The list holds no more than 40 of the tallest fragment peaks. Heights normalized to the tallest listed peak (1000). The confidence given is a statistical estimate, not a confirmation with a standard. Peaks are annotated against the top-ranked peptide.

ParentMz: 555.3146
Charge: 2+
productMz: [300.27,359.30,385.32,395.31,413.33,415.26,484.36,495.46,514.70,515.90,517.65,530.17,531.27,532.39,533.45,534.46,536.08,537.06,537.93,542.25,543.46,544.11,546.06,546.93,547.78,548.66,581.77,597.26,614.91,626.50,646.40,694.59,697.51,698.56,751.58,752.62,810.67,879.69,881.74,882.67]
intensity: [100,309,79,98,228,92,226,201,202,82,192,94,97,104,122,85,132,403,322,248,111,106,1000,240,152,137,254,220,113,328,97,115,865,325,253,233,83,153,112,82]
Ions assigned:
- 359.30: y_3
- 626.50: y_6
- 697.51: y_7
- 810.67: y_8
- 881.74: y_9
- 300.27: b_3
- 413.33: b_4
- 484.36: b_5
- 751.58: b_8
- 395.31: b_4-18
- 385.32: a_4
- 546.06: precursor-18^2+
- 698.56: y_7 M+1
Match: LDAIAAPVPDK (very strong, 99%)
Formula: C50H84N12O16
Cleavages seen: 5 of 10
Source protein: ATP synthase CF1 epsilon chain (atpE, C7B2G0)
Residues: 127-137
Organism: Selaginella moellendorffii
Neutral mass: 1108.615 Da

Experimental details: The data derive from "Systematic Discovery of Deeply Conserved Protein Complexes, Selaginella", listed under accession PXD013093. In terms of species, the sample is from Selaginella moellendorffii. Conditions of this sample: run type: fraction series; material: green tissue; extract: native protein extract, size exclusion chromatography; fraction: SEC fraction 33. The proteins were cleaved with trypsin. Mass spectrometer used: Orbitrap Fusion Lumos. Low-resolution MS/MS; allow 0.5 m/z on fragment masses.